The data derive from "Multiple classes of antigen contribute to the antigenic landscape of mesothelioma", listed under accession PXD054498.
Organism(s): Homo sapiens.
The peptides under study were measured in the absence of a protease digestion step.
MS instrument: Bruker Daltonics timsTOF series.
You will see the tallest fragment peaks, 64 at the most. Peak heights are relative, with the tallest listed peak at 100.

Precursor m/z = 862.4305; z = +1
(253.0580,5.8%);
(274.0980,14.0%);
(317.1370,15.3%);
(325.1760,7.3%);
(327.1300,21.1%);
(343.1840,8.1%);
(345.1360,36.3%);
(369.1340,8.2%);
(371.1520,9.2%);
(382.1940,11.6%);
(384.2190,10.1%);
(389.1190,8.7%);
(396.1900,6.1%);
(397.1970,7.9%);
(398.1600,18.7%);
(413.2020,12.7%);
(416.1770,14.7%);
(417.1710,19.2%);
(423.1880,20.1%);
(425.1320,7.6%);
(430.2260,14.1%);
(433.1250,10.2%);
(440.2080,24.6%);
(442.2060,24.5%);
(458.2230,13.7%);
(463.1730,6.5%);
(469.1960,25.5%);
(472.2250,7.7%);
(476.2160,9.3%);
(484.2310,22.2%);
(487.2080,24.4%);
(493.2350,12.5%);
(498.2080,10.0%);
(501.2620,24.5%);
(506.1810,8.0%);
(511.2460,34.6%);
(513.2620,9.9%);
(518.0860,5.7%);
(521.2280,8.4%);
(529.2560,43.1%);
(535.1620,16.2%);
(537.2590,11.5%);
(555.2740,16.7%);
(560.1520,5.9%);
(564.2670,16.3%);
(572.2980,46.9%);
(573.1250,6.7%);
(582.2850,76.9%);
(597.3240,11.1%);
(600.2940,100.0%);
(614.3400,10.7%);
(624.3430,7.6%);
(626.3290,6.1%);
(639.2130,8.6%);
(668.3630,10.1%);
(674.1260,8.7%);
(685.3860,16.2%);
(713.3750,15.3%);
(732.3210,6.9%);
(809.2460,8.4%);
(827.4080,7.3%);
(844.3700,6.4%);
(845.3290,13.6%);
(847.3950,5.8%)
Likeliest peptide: SEGAIAAIM
Est. probability: 99%
Modifications: none; Formula: C36H63N9O13S; Error: -3.9 ppm; Explained intensity: 48%; Bond coverage: 6 of 8; Taxon: Homo sapiens; Neutral mass: 861.423 Da; Order taken from the database: S1-G3
Annotation:
274.10  b3
317.14  a4
327.13  b4-H2O
345.14  b4
430.23  a5
440.21  b5-H2O
458.22  b5
501.26  a6
511.25  b6-H2O
529.26  b6
572.30  a7
582.29  b7-H2O
600.29  b7
685.39  a8
713.38  b8